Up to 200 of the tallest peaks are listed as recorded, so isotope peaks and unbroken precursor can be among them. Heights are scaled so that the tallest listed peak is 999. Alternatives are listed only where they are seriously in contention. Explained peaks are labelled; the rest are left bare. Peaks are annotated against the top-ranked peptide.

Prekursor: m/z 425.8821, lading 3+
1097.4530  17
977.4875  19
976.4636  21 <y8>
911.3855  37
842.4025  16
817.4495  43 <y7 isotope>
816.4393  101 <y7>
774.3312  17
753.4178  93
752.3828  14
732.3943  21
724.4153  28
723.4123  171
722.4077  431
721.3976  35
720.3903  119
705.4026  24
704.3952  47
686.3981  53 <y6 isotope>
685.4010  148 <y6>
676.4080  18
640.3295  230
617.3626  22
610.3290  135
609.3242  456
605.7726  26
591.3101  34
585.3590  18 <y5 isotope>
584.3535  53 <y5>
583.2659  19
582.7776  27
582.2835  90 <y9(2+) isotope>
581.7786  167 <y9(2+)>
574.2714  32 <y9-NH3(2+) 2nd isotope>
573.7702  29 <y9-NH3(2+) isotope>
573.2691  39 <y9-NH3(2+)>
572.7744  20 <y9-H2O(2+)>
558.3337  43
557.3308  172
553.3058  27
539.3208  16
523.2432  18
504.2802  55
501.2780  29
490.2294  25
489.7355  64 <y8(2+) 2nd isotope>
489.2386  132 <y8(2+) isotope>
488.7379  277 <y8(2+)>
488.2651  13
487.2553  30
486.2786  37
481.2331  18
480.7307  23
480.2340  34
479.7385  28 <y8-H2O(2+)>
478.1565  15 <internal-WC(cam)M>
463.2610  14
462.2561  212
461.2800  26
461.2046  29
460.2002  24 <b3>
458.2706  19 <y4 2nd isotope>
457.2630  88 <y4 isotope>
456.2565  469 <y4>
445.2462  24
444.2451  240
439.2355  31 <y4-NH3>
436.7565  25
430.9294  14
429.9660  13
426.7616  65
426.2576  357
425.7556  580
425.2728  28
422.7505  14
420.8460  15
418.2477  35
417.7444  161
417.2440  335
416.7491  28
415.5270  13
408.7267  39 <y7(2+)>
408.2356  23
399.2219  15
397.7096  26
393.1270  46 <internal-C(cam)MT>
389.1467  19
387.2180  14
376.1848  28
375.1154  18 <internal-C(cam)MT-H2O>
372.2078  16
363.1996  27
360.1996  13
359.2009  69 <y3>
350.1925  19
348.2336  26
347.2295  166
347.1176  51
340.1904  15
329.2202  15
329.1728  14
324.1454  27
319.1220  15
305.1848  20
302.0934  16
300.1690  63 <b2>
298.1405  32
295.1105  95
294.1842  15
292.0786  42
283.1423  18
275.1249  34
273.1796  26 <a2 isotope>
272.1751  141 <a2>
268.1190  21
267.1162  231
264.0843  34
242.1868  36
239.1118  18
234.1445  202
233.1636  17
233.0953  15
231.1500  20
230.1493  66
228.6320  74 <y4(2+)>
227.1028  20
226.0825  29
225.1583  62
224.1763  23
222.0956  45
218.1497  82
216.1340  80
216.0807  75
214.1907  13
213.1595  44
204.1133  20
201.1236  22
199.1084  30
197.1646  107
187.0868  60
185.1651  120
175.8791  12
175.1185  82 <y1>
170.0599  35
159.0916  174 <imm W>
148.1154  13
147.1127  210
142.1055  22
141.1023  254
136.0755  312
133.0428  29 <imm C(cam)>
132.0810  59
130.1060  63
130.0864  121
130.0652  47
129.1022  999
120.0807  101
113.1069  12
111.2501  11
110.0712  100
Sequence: LWC(cam)MTKPPSR (confidence 0.99)
Monoisotopic mass: 1274.6264 Da | Precursor error: -1.5 ppm | Intensity explained: 22% | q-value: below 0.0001 | Taxon: Homo sapiens

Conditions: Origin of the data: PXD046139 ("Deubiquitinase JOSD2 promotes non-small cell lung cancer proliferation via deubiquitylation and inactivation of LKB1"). Sampled organism(s): Homo sapiens. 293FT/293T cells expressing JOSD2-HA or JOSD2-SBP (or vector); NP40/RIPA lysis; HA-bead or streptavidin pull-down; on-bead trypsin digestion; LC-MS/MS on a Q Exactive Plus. Sample details: material: cell lysate affinity pull-down. Digestion of the proteins employed trypsin. How were the spectra acquired? On Q Exactive Plus, using HCD.